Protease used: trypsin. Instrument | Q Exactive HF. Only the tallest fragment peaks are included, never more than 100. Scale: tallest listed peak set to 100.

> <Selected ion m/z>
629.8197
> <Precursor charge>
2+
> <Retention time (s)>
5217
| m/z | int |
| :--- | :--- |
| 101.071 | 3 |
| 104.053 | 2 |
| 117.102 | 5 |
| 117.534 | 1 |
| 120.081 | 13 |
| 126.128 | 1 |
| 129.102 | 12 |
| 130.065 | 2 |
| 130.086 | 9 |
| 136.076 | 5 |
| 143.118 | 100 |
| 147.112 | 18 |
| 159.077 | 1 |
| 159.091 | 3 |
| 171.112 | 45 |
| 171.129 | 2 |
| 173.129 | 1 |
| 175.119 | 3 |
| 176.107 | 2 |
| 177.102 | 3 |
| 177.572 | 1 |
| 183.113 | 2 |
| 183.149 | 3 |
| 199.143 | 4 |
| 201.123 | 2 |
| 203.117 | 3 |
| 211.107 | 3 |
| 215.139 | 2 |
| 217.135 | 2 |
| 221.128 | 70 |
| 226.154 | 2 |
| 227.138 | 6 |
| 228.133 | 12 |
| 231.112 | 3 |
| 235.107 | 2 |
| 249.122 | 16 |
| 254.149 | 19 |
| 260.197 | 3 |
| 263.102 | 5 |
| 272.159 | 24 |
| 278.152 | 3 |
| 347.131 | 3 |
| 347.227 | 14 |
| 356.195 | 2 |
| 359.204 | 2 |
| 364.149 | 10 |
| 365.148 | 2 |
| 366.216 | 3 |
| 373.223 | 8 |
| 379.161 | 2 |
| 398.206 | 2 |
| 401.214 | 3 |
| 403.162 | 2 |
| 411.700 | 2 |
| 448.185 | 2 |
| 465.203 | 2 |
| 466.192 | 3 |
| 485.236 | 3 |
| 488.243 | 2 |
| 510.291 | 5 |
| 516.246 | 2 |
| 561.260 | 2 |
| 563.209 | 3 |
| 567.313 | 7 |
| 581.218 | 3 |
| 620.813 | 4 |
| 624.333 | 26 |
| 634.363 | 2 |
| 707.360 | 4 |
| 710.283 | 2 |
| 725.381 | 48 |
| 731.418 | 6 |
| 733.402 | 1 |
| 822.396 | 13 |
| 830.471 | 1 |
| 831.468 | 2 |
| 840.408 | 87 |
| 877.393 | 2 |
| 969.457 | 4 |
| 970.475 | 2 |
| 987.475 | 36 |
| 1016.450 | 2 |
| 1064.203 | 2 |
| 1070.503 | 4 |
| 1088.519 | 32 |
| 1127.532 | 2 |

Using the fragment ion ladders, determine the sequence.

The precursor at m/z 629.8197 with charge 2+ has a neutral mass of 1257.625 Da.

y series from the C-terminal end, starting value H2O + H+ (19.018):
y1 147.112: +128.094 = K
y2 260.197: +113.085 = L/I
y3 347.227: +87.030 = S
y4 510.291: +163.064 = Y
y5 567.313: +57.022 = G
y6 624.333: +57.020 = G
y7 725.381: +101.048 = T
y8 840.408: +115.027 = D
y9 987.475: +147.067 = F
y10 1088.519: +101.044 = T
From the last y ion to the whole peptide (MH+): 170.11 = possibly A + V, or G + L/I (order not shown)

The b ladder begins at 1.007 (a proton) and is read from the N-terminus:
b2 171.112: +170.105 = possibly A + V, or G + L/I (order not shown)
b3 272.159: +101.047 = T

That gives <170.105>TFDTGGYSLK; these steps do not settle the rest. I and L are not distinguished.

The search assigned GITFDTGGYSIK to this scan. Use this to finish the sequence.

170.105 Da is GI, whose residues add up to 170.106.
Whole peptide: calculated 1257.624 Da, measured 1257.625.

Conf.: near certain
Peak identities: [(147.112, "y1"), (260.197, "y2"), (347.227, "y3"), (510.291, "y4"), (567.313, "y5"), (624.333, "y6"), (725.381, "y7"), (840.408, "y8"), (987.475, "y9"), (1088.519, "y10"), (171.112, "b2"), (272.159, "b3"), (129.102, "y1-H2O"), (130.086, "y1-NH3"), (822.396, "y8-H2O"), (411.700, "y8-H2O^2+"), (969.457, "y9-H2O"), (485.236, "y9-H2O^2+"), (1070.503, "y10-H2O"), (254.149, "b3-H2O"), (401.214, "b4-H2O"), (516.246, "b5-H2O"), (143.118, "a2"), (620.813, "prec-H2O^2+"), (159.077, "int. TG"), (173.129, "int. SI-CO"), (183.113, "int. SI-H2O"), (201.123, "int. SI"), (215.139, "int. IT"), (221.128, "int. TF-CO"), (231.112, "int. TF-H2O"), (235.107, "int. FD-CO"), (249.122, "int. TF"), (263.102, "int. FD"), (364.149, "int. TFD"), (365.148, "int. GGYS"), (379.161, "int. TGGY"), (120.081, "immonium F"), (136.076, "immonium Y")]